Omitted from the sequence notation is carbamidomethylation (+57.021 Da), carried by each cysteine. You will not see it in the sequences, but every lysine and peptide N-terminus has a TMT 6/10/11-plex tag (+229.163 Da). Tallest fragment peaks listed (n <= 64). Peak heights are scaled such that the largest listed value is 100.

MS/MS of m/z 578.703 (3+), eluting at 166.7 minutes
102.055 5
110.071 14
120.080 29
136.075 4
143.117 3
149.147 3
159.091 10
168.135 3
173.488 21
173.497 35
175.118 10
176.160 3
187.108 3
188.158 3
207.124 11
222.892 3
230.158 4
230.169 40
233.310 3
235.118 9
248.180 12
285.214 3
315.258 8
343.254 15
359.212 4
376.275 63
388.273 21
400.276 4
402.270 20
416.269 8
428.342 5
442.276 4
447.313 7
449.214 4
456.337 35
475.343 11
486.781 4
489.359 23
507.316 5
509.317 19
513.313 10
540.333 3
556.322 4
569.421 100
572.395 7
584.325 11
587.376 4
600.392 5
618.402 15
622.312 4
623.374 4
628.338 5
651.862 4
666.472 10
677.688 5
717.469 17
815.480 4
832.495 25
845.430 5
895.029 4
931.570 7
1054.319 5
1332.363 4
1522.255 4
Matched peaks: 569.421 -> b3, 376.275 -> y1, 230.169 -> tag ion, 456.337 -> b2, 832.495 -> y5, 489.359 -> y2, 402.270 -> b5^2+, 509.317 -> b7^2+, 717.469 -> y4, 343.254 -> b1, 618.402 -> y3, 110.071 -> imm(H), 207.124 -> internal PH-CO, 666.472 -> b4, 235.118 -> internal PH, 315.258 -> a1, 931.570 -> y6, 600.392 -> y3-H2O, 428.342 -> a2, 623.374 -> b9^2+, 449.214 -> internal PHVD
Assignment: LILPHVDVQ[+0.9840]LK
P(correct): 0.99
Alternative assignments: none
PTMs: deamidation on Q9; Chemical formula: C76[13C]8H142N16[15N]2O20; Backbone bonds with an ion: 10 of 10; Stretches of unproven order: none

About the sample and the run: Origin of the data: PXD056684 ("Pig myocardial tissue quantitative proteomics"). Taxonomy: Sus scrofa domesticus. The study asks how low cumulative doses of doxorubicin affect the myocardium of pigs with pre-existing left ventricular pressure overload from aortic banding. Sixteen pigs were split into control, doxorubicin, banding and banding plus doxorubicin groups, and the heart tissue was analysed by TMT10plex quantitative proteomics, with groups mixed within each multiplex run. Sample conditions: strain: Large White; material: myocardial tissue. Cleaved with trypsin. Acquisition details: instrument Orbitrap Fusion, fragmentation HCD.